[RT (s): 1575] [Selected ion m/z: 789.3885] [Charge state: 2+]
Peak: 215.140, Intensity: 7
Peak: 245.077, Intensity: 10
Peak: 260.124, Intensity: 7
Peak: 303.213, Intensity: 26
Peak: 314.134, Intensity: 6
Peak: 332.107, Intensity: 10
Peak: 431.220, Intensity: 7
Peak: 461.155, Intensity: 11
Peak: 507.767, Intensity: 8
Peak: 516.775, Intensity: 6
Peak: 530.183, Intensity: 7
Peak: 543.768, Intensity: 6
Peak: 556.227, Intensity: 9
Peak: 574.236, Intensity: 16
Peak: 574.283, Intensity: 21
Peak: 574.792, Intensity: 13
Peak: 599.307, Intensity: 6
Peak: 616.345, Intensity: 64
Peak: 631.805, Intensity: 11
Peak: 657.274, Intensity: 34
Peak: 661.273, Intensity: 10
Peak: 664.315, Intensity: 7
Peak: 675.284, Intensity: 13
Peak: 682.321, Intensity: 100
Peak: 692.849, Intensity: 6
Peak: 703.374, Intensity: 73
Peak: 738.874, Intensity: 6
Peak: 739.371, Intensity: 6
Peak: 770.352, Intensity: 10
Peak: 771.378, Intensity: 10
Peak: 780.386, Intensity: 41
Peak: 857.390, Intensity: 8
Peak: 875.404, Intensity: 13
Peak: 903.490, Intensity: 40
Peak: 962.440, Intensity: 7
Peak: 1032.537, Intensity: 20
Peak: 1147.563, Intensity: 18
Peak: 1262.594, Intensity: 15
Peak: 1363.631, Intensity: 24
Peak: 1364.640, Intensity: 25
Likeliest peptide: TITDDELSSPTDKR
Confidence: 99%
Lower-ranked matches: n/a
Mods: none | Monoisotopic mass: 1576.7580 Da | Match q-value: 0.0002 | Measured neutral mass: 1576.762 Da | Order not fixed by the main ion series: L7-S8, P10-D12, K13-R14
Fragment annotation: 303.213 y2, 616.345 y5, 703.374 y6, 903.490 y8, 1032.537 y9, 516.775 y9(2+), 1147.563 y10, 574.283 y10(2+), 1262.594 y11, 631.805 y11(2+), 1363.631 y12, 682.321 y12(2+), 738.874 y13(2+), 215.140 b2, 431.220 b4, 675.284 b6, 875.404 b8, 962.440 b9, 599.307 y5-NH3, 507.767 y9-H2O(2+), 657.274 b6-H2O, 770.352 b7-H2O, 857.390 b8-H2O, 780.386 precursor-H2O(2+), 245.077 int DE, 314.134 int PTD, 461.155 int TDDE, 739.371 y13(2+) M+1, 1364.640 y12 M+1

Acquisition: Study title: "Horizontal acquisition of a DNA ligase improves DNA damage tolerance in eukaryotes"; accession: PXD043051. The analysed material came from Adineta vaga. Sample details: material: whole animal soluble protein extract. Protease used: trypsin. The instrument used was timsTOF Pro.